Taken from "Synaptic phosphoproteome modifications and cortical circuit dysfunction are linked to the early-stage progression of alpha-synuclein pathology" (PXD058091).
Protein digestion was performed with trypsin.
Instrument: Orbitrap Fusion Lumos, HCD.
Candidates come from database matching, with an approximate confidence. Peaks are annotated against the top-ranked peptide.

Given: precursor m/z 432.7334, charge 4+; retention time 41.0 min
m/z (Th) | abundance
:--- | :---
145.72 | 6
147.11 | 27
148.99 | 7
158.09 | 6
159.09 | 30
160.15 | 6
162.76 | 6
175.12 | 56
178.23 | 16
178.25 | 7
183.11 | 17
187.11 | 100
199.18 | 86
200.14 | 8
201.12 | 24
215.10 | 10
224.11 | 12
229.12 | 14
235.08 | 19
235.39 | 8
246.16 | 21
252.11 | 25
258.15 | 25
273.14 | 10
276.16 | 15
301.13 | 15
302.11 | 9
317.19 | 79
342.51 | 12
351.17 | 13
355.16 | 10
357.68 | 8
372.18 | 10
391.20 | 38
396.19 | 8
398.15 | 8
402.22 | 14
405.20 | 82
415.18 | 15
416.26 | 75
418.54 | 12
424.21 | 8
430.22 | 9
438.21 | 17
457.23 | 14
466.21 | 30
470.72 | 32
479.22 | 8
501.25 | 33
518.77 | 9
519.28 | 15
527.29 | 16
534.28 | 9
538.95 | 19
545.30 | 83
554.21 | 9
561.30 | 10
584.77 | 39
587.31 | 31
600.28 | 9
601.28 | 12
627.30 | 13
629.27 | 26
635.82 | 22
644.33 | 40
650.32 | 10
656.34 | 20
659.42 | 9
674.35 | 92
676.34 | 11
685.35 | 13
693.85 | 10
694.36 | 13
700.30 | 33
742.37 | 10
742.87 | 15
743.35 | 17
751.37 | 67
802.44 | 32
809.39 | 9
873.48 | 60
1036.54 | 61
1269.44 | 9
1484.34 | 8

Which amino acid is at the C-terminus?
Arginine (R)

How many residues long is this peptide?
Peptide length = 15 residues.

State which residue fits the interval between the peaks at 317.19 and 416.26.
A difference of 99.07 is observed; it matches valine (V), residue mass 99.07.

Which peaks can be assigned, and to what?
158.09 y1-NH3 | 175.12 y1 | 187.11 DV-CO internal | 199.18 a2 | 200.14 AK internal | 201.12 ID-CO internal | 215.10 DV internal | 224.11 NH-CO internal | 229.12 ID internal | 246.16 y2 | 252.11 NH internal | 258.15 KE internal | 273.14 HY-CO internal | 301.13 HY internal | 317.19 y3 | 416.26 y4 | 466.21 DVNH internal | 501.25 y13³⁺ | 518.77 y9²⁺ | 519.28 b9-NH3²⁺ | 527.29 y5-H2O | 538.95 y14³⁺ | 545.30 y5 | 587.31 y10²⁺ | 635.82 y11-NH3²⁺ | 644.33 y11²⁺ | 656.34 y6-H2O | 674.35 y6 | 685.35 y12-NH3²⁺ | 693.85 y12²⁺ | 694.36 y12²⁺ 13C | 742.37 y13-H2O²⁺ | 742.87 y13-NH3²⁺ | 751.37 y13²⁺ | 802.44 y7 | 873.48 y8 | 1036.54 y9

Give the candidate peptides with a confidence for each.
LIDVNHYAKEEVAAR (confident, 99%)